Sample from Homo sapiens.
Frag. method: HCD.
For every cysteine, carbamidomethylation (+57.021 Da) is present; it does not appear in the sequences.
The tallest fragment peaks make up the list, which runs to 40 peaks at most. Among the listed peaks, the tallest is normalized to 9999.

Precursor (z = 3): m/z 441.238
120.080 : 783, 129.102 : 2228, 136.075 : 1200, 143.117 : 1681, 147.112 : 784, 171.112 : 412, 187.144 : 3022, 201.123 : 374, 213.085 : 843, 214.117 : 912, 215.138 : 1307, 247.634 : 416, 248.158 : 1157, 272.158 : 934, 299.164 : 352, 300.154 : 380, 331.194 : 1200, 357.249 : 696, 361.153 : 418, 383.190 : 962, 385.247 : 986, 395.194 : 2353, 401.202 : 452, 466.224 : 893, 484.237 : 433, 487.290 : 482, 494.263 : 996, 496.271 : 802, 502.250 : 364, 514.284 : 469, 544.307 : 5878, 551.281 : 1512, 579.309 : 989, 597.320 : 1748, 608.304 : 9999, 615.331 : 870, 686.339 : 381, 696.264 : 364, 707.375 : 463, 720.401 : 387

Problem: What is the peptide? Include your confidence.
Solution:
- TLGIETVGGVM(ox)TK (prob. 99%)

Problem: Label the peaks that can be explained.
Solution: y1 = 147.112, y2 = 248.158, y3 = 395.194, y4 = 494.263, y4^2 = 247.634, y5 = 551.281, y6 = 608.304, y7 = 707.375, b2 = 215.138, b3 = 272.158, b4 = 385.247, b5 = 514.284, b6 = 615.331, y1-H2O = 129.102, y3-CH4SO = 331.194, y6-CH4SO = 544.307, b5-H2O = 496.271, b6-H2O = 597.320, a2 = 187.144, a4 = 357.249, int(LG-CO) = 143.117, int(LG) = 171.112, int(TV) = 201.123, int(VGG) = 214.117, int(GIE) = 300.154, int(GGVM(ox)) = 361.153, int(GIET) = 401.202

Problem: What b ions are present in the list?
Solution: b2, b3, b4, b5 and b6.

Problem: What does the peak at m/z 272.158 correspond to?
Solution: The signal at m/z 272.158 is annotated b3: the first 3 residues (TLG), charge 1+.

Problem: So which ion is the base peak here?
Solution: It is y6 at m/z 608.304: the last 6 residues (GGVMTK), charge 1+.

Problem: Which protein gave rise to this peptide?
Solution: Endoplasmic reticulum chaperone BiP (HSPA5, P11021), residues 423 to 435.